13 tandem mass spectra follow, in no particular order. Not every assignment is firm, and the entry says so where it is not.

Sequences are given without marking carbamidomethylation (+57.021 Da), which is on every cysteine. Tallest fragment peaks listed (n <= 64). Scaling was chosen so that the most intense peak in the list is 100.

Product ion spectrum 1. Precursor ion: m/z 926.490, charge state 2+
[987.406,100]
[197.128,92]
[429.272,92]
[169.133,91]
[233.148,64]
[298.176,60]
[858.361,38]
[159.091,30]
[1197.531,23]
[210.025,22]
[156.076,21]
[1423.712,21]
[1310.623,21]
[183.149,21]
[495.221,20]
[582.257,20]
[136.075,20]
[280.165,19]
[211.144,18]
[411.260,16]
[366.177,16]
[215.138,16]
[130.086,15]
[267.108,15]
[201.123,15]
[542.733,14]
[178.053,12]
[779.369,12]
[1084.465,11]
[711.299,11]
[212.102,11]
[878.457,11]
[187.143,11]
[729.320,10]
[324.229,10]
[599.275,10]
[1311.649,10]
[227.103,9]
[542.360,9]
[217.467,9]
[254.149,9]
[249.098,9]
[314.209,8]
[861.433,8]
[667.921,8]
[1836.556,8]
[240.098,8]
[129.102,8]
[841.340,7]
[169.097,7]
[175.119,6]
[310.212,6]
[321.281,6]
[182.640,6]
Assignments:
233.148 → y2 +TL
429.272 → y4 +PV
542.360 → y5 +L
366.177 → b3 +VEH
495.221 → b4 +E
582.257 → b5 +S
729.320 → b6 +F
858.361 → b7 +E
987.406 → b8 +E
1084.465 → b9 +P
542.733 → b9^2
1197.531 → b10 +I
599.275 → b10^2
1310.623 → b11 +L
1423.712 → b12 +L
215.138 → y2-18
314.209 → y3-18
411.260 → y4-18
711.299 → b6-18
201.123 → a2
169.133 → int. PV-28
183.149 → int. PI-28
197.128 → int. PV
211.144 → int. PI
227.103 → int. EP
249.098 → int. EH-18
267.108 → int. EH
280.165 → int. PVT-18
298.176 → int. PVT
310.212 → int. LPV
324.229 → int. PIL
Candidate peptides: {"VEHESFEEPILLPVTL": "99%"}
Modifications: none
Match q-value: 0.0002
Species: Mus musculus
Neutral mass: 1850.965 Da
Residues the ladder does not order: V1-H3, P13-V14, T15-L16

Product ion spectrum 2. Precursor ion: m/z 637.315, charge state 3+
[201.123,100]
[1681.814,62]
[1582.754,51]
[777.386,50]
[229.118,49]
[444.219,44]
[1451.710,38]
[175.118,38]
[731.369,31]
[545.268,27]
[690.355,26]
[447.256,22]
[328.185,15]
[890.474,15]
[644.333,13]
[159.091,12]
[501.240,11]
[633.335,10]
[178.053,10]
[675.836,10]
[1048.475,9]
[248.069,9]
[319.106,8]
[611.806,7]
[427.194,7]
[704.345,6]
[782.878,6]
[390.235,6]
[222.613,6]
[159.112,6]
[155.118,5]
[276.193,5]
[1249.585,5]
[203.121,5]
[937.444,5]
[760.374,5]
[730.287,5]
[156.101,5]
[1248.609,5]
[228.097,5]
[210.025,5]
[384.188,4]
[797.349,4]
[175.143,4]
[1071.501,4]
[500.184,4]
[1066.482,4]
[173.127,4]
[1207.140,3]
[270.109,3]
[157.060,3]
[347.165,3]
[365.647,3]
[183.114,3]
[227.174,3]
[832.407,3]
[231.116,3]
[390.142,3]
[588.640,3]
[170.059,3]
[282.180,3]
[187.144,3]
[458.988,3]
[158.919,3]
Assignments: none made
Candidate peptides: unassigned
Neutral mass: 1908.923 Da

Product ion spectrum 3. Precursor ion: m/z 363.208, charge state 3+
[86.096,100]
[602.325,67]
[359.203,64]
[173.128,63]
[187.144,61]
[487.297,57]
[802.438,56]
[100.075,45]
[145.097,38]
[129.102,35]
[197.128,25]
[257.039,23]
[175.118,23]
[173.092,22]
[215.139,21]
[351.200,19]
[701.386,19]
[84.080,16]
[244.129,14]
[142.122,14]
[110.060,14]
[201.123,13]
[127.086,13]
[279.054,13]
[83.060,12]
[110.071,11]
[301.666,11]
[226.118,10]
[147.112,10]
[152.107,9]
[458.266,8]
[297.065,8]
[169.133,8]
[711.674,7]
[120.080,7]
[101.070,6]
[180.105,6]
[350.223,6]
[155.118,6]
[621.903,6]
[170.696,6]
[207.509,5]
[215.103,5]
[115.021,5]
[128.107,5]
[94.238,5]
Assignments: none made
Candidate peptides: none found
Neutral mass: 1086.602 Da

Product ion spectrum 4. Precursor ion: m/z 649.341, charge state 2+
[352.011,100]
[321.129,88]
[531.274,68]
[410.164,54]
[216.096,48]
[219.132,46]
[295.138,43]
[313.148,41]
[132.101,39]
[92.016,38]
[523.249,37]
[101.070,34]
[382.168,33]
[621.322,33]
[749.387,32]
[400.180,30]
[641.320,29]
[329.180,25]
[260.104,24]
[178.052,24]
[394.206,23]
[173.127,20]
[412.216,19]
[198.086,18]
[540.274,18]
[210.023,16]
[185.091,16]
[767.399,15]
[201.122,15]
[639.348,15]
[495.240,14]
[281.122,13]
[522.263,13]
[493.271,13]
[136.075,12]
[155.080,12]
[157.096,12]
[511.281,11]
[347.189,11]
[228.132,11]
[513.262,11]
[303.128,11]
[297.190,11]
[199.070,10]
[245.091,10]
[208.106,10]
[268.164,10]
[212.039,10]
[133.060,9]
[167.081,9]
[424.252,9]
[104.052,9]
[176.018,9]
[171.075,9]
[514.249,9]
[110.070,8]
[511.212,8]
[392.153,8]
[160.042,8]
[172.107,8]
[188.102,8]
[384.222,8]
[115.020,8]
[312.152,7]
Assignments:
132.101 → y1 +L
219.132 → y2 +S
347.189 → y3 +Q
531.274 → y5 +PS
216.096 → b2 +QS
540.274 → b6
639.348 → b7 +V
767.399 → b8 +Q
201.122 → y2-18
329.180 → y3-18
513.262 → y5-18
514.249 → y5-17
641.320 → y6-18
198.086 → b2-18
199.070 → b2-17
410.164 → b5-17
522.263 → b6-18
523.249 → b6-17
749.387 → b8-18
101.070 → a1
188.102 → a2
155.080 → int. GP
157.096 → int. PS-28
167.081 → int. PS-18
185.091 → int. PS
228.132 → int. VQ
268.164 → int. PGL
295.138 → int. QPS-18
303.128 → int. SQS
313.148 → int. QPS
400.180 → int. PSQS
412.216 → int. VQPS
Candidate peptides: {"QSGPGLVQPSQSL": "99%"}
Modifications: none
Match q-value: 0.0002
Neutral mass: 1296.667 Da
Residues the ladder does not order: Q1-S2, G3-L6, P9-S10

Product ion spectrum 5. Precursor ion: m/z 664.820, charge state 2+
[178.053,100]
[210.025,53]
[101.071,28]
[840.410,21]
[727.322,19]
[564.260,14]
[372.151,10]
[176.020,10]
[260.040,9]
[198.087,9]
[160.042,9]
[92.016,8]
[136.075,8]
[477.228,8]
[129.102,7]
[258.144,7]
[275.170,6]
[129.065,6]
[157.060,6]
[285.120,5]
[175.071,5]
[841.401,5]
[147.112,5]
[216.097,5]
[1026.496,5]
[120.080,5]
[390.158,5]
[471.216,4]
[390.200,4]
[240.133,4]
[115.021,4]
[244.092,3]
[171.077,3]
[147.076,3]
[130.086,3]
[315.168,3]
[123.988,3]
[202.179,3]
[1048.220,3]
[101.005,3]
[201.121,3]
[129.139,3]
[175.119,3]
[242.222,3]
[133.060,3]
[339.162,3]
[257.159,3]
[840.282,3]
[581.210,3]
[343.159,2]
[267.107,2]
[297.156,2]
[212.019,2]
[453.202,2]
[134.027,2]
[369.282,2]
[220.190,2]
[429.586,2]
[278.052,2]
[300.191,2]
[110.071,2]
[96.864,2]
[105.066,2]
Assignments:
147.112 → y1 +K
275.170 → y2 +Q
390.200 → y3 +N(+0.98)
477.228 → y4 +S
564.260 → y5 +S
727.322 → y6 +Y
840.410 → y7 +L
1026.496 → y9 +SV
175.071 → b2 +SS
390.158 → b4 +QS
129.102 → y1-18
130.086 → y1-17
257.159 → y2-18
258.144 → y2-17
157.060 → b2-18
285.120 → b3-18
372.151 → b4-18
471.216 → b5-18
147.076 → a2
297.156 → int. QSV-18
300.191 → int. SVL
315.168 → int. QSV
101.071 → immonium Q
136.075 → immonium Y
Candidate peptides: {"SSQSVLYSSN(+0.98)QK": "98%"}
Modifications: deamidation on N10
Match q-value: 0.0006
Neutral mass: 1327.625 Da
Residues the ladder does not order: none

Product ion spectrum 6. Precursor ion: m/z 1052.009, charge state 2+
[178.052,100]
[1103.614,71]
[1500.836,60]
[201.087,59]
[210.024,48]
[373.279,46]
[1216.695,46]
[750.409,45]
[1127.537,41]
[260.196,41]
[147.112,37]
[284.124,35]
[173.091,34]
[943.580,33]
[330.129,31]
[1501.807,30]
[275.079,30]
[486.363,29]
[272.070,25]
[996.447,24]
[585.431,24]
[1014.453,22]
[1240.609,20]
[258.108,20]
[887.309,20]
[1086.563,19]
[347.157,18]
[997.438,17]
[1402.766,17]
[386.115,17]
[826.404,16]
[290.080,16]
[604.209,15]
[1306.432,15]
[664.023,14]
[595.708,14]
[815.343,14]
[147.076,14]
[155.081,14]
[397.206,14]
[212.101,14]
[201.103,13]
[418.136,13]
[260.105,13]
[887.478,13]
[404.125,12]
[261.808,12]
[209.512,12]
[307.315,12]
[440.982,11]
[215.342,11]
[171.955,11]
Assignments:
147.112 → y1 +K
260.196 → y2 +I
373.279 → y3 +L
486.363 → y4 +L
585.431 → y5 +V
943.580 → y8 +QET
1103.614 → y9 +C
1216.695 → y10 +L
1402.766 → y12 +GE
750.409 → y13^2 +P
201.087 → b2 +AE
330.129 → b3 +Q(+0.98)
604.209 → b5 +CN
887.309 → b8 +PGE
173.091 → a2
155.081 → int. PG
212.101 → int. NP
258.108 → int. QE
275.079 → int. CN
284.124 → int. PGE
290.080 → int. Q(+0.98)C
397.206 → int. PGEL
404.125 → int. Q(+0.98)CN
418.136 → int. CQE
Candidate peptides: {"AEQ(+0.98)CNPGELCQETVLLIK": "98%"}
Modifications: deamidation on Q3
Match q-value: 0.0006
Species: Mus musculus
Neutral mass: 2102.003 Da
Residues the ladder does not order: A1-E2, C4-N5, G7-E8, Q11-T13

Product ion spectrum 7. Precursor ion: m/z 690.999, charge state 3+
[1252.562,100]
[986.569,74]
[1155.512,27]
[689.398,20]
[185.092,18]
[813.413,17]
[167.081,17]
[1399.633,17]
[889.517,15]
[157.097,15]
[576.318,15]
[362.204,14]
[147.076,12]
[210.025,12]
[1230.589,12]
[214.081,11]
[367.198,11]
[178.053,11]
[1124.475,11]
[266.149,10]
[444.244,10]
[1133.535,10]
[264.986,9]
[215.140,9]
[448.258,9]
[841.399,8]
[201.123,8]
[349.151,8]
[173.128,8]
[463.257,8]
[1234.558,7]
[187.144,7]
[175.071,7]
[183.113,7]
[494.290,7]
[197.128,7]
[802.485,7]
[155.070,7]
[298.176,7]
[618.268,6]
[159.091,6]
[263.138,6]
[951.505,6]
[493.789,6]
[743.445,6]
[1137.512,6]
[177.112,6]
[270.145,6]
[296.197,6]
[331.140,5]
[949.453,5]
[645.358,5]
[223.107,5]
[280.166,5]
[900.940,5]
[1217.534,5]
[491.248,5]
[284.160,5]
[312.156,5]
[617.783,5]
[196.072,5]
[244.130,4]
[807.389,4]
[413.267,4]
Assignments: none made
Candidate peptides: not identified
Neutral mass: 2069.975 Da

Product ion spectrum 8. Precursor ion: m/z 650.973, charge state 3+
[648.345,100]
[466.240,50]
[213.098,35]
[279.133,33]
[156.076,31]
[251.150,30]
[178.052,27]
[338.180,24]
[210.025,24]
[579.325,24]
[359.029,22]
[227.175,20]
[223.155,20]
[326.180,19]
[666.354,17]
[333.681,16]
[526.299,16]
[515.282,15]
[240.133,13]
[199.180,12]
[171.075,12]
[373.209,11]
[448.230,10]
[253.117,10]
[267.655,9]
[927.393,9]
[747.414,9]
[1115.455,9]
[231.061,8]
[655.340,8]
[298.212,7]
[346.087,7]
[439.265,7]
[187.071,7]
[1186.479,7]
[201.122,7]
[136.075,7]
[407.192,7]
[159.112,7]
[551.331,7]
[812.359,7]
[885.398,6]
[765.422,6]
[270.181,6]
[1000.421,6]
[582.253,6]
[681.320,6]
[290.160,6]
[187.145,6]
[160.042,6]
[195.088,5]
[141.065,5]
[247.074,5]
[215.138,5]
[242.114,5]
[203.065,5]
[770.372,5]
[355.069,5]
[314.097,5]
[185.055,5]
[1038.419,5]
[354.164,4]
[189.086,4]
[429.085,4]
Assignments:
156.076 → y1 +H
213.098 → y2 +G
326.180 → y3 +L
439.265 → y4 +L
526.299 → y5 +S
655.340 → y6 +E
770.372 → y7 +D
885.398 → y8 +D
1000.421 → y9 +D
1115.455 → y10 +D
1186.479 → y11 +A
251.150 → b2 +HI
338.180 → b3 +S
466.240 → b4 +Q
579.325 → b5 +I
666.354 → b6 +S
333.681 → b6^2
765.422 → b7 +V
195.088 → y2-18
448.230 → b4-18
648.345 → b6-18
747.414 → b7-18
223.155 → a2
551.331 → a5
187.071 → int. AD
199.180 → int. LL-28
201.122 → int. IS
203.065 → int. DD-28
227.175 → int. LL
231.061 → int. DD
346.087 → int. DDD
Candidate peptides: {"HISQISVADDDDESLLGH": "99%"}
Modifications: none
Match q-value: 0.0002
Species: Mus musculus
Neutral mass: 1949.897 Da
Residues the ladder does not order: H1-I2

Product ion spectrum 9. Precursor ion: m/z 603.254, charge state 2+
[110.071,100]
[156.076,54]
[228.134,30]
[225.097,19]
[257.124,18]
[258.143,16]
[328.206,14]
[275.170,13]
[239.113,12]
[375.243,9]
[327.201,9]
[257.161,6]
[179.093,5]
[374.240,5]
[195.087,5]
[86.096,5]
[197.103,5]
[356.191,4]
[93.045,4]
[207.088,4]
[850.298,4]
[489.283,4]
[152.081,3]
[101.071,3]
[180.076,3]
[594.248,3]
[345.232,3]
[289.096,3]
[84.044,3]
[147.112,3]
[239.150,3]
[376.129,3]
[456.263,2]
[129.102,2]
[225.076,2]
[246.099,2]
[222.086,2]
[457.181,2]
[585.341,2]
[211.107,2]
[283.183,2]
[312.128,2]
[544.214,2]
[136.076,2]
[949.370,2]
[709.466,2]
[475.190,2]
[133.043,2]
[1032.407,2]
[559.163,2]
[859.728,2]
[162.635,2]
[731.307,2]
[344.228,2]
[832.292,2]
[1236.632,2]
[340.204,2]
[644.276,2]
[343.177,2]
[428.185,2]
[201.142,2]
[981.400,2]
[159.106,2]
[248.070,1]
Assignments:
156.076 → y1 +H
257.124 → y2 +T
356.191 → y3 +V
644.276 → y5 +CQ
731.307 → y6 +S
981.400 → y8 +SY
225.097 → b2 +HS
312.128 → b3 +S
475.190 → b4 +Y
850.298 → b7 +SCQ
949.370 → b8 +V
239.113 → y2-18
207.088 → b2-18
457.181 → b4-18
544.214 → b5-18
832.292 → b7-18
1032.407 → b9-18
197.103 → a2
594.248 → p-18^2
228.134 → int. QV
248.070 → int. SC
289.096 → int. CQ
84.044 → immonium Q-17
101.071 → immonium Q
110.071 → immonium H
133.043 → immonium C(cam)
136.076 → immonium Y
Candidate peptides: {"HSSYSCQVTH": "99%"}
Modifications: only the fixed ones
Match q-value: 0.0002
Neutral mass: 1204.493 Da
Residues the ladder does not order: H1-S2, C6-Q7

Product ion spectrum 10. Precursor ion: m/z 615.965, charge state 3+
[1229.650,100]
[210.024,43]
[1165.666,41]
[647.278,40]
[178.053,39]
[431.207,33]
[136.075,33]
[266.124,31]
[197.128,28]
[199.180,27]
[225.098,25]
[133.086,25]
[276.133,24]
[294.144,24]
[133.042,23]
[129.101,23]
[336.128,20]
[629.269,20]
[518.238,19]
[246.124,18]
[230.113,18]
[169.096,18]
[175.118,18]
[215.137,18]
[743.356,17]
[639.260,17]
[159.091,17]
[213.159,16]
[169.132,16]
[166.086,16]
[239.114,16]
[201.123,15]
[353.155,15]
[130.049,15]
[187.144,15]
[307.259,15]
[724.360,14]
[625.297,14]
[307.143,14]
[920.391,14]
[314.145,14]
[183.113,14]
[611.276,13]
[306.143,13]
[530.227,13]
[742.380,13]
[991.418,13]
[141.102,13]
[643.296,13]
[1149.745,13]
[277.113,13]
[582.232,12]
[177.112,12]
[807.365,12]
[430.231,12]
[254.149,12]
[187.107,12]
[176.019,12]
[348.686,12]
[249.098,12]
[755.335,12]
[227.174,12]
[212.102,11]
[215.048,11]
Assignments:
166.086 → y1 +F
294.144 → y2 +Q
431.207 → y3 +H
518.238 → y4 +S
647.278 → y5 +E
920.391 → y7 +CI
991.418 → y8 +A
742.380 → b7
276.133 → y2-18
277.113 → y2-17
629.269 → y5-18
611.276 → b6-18
724.360 → b7-18
187.107 → a2
133.042 → immonium C(cam)
Candidate peptides: {"VDGQQTIIACIESHQF": "99%"}
Modifications: only the fixed ones
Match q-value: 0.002
Species: Mus musculus
Neutral mass: 1844.873 Da
Residues the ladder does not order: V1-I7, C10-I11

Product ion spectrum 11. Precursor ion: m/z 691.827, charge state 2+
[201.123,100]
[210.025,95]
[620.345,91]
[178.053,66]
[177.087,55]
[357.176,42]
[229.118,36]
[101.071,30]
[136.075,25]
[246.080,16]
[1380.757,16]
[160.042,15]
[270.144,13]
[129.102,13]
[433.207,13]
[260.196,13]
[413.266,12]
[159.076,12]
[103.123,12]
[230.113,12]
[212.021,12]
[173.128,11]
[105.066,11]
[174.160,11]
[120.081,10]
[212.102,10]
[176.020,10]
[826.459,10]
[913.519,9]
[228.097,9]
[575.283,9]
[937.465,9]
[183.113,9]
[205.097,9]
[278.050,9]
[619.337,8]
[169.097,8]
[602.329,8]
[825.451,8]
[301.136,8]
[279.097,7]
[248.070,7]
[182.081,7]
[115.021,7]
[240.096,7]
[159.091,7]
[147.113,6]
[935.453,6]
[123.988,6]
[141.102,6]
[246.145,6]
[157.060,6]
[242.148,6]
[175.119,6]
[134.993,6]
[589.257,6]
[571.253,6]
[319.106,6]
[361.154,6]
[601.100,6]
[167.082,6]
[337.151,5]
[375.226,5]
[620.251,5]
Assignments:
177.087 → y2 +SA
229.118 → b2 +DI
357.176 → b3 +Q
589.257 → b5 +MT
159.076 → y2-18
571.253 → b5-18
201.123 → a2
361.154 → int. QMT
101.071 → immonium Q
Candidate peptides: {"DIQMTQTTSSLSA": "65%"}
Neutral mass: 1381.639 Da

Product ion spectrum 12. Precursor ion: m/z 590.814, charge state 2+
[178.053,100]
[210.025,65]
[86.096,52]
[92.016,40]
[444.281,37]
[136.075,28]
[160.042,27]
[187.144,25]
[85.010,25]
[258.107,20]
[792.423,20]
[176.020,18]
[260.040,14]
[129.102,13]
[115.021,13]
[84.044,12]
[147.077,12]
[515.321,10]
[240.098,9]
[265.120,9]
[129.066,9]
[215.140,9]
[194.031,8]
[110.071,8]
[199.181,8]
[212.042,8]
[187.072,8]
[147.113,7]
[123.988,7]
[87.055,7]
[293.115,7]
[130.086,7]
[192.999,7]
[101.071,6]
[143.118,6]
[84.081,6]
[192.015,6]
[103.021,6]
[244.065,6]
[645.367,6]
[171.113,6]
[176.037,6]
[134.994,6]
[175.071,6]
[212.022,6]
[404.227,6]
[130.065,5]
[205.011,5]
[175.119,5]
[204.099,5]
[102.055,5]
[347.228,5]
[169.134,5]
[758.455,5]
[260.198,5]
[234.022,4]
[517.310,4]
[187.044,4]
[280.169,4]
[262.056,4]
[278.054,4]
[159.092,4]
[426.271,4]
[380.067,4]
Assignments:
147.113 → y1 +K
260.198 → y2 +L
347.228 → y3 +S
444.281 → y4 +P
515.321 → y5 +A
792.423 → y7 +NY
175.071 → b2 +SS
129.102 → y1-18
130.086 → y1-17
426.271 → y4-18
258.107 → b3-18
147.077 → a2
84.081 → immonium K-17
86.096 → immonium L/I
87.055 → immonium N
136.075 → immonium Y
Candidate peptides: {"SSTINYAPSLK": "99%"}
Modifications: none
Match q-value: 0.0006
Neutral mass: 1179.613 Da
Residues the ladder does not order: T3-I4, N5-Y6

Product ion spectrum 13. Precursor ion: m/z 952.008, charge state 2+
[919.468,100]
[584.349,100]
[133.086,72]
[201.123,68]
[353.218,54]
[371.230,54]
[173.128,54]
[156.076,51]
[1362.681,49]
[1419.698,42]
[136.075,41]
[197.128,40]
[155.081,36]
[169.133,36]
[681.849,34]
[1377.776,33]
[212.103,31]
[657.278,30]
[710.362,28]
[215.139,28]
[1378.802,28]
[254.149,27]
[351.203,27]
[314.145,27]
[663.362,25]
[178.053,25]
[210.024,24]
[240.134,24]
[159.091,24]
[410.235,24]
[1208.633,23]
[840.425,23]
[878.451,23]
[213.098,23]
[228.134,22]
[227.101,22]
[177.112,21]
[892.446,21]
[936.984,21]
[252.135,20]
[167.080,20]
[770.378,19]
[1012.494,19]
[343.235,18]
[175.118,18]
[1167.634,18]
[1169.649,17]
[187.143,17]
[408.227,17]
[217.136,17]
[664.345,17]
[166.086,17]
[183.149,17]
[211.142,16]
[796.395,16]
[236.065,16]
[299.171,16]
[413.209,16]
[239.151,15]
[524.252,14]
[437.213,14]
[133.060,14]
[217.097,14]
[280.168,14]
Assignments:
156.076 → y1 +H
213.098 → y2 +G
314.145 → y3 +T
413.209 → y4 +V
657.278 → y6 +DE
770.378 → y7 +I
1012.494 → y9 +EL
1208.633 → y11 +PV
1362.681 → y13 +PG
681.849 → y13^2
1419.698 → y14 +G
710.362 → y14^2
201.123 → b2 +TV
371.230 → b4 +LG
524.252 → y5-18
353.218 → b4-18
173.128 → a2
343.235 → a4
212.103 → int. GPG
228.134 → int. GIG
252.135 → int. PGP
254.149 → int. GPV
351.203 → int. PGPV
Candidate peptides: {"TVLGIGPGPVELIDEVTGH": "99%"}
Modifications: none
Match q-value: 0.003
Species: Mus musculus
Neutral mass: 1902.001 Da
Residues the ladder does not order: T1-V2, L3-G4, P7-G8, P9-V10, E11-L12, D14-E15

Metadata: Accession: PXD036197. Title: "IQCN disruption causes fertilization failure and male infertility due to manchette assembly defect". The sample is from Mus musculus. The study examines how loss of the IQ-motif protein IQCN causes sperm head defects and fertilization failure. Calmodulin was immunoprecipitated from testes of wild-type and Iqcn knockout mice (two per group) and co-precipitated proteins were quantified label-free by LC-MS to find calmodulin-binding proteins altered by IQCN loss. The peptides come from proteins digested with trypsin. The mass spectrometer was Q Exactive HF. Multiply charged fragments may be listed at their singly charged m/z, since the data were charge-deconvoluted.